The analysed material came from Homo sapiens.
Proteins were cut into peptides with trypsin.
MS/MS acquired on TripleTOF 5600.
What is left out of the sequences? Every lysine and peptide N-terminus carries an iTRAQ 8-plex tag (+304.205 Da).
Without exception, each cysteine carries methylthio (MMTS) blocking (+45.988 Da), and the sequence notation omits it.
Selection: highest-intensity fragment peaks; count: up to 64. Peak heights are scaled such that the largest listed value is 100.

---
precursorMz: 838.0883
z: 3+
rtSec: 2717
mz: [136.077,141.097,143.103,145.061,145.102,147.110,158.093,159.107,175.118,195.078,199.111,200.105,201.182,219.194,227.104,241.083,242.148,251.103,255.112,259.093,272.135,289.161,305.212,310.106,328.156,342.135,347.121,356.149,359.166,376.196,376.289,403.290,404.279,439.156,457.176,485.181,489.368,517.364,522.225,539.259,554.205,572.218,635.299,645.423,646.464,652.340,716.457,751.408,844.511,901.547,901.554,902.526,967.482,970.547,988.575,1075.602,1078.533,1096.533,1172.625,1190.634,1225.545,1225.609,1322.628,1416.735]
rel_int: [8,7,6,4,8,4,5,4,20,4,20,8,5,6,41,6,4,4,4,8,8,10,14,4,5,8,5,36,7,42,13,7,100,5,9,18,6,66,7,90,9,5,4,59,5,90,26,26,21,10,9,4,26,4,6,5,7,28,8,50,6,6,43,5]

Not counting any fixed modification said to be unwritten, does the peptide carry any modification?
Modifications to report: none.

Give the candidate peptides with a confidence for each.
  VLQAQGSSDPEEESVLYSNR (99%)

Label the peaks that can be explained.
imm. Y at 136.077, int(GS) at 145.061, y1-NH3 at 158.093, y1 at 175.118, int(QA) at 200.105, int(PE) at 227.104, int(EE-H2O) at 241.083, int(LQ) at 242.148, int(YS) at 251.103, int(EE) at 259.093, y2-NH3 at 272.135, y2 at 289.161, intact tag at 305.212, int(GSSD) at 347.121, y3-NH3 at 359.166, y3 at 376.196, a1 at 376.289, b1 at 404.279, a2 at 489.368, b2 at 517.364, y4-NH3 at 522.225, y4 at 539.259, int(PEEES) at 572.218, b3 at 645.423, y5 at 652.340, b4 at 716.457, y6 at 751.408, b5 at 844.511, b6 at 901.547, y8 at 967.482, b7-H2O at 970.547, b7 at 988.575, b8 at 1075.602, y9-H2O at 1078.533, y9 at 1096.533, b9-H2O at 1172.625, b9 at 1190.634, y11 at 1322.628, b11 at 1416.735